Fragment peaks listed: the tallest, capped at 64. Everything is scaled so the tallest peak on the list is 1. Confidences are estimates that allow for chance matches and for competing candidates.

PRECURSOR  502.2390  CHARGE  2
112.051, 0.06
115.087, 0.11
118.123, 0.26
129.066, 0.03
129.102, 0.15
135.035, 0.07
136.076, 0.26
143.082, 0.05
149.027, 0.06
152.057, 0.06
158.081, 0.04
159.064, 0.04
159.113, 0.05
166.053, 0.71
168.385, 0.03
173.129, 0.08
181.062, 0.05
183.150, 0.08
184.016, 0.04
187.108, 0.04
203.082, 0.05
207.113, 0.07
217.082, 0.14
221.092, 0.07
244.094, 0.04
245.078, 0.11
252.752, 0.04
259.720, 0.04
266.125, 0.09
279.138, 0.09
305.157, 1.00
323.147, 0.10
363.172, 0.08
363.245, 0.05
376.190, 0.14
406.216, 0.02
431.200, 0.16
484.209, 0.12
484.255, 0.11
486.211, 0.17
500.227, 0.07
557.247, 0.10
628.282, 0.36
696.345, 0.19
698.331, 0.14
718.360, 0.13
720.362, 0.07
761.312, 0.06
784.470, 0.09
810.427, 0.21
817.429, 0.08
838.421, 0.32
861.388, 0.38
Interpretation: AAYGHQPIM[+15.9949], almost certain, 99%
PTMs: oxidation on M9
Molecular formula: C44H66N12O13S
Calculated monoisotopic mass: 1002.4593 Da
Share of listed intensity explained: 47%
Cleavages seen: 7 of 8
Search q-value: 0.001
Taxon: Homo sapiens
Neutral mass: 1002.463 Da
Residues the ladder does not order: none
Fragment annotation: a(2) = 115.087, Y immonium = 136.076, b(2) = 143.082, y(1) = 166.053, y(2) = 279.138, GHQ internal = 323.147, b(4) = 363.172, y(3) = 376.190, y(7)++ = 431.200, YGHQ internal = 486.211, b(5) = 500.227, b(6) = 628.282, y(6) = 698.331, a(8) = 810.427, b(8) = 838.421, y(7) = 861.388

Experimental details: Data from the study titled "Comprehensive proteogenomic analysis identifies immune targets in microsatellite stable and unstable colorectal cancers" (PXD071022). Taxonomy: Homo sapiens. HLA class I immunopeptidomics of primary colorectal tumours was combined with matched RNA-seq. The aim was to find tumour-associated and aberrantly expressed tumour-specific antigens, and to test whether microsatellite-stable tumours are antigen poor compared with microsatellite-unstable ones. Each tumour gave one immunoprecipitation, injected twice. Conditions of this sample: material: primary tumor tissue (large intestine); clinical group: colorectal adenocarcinoma; extract: HLA class I peptides (W6/32 immunoprecipitation). No enzymatic digestion preceded the measurement of these peptides. Spectra were acquired on Orbitrap Ascend.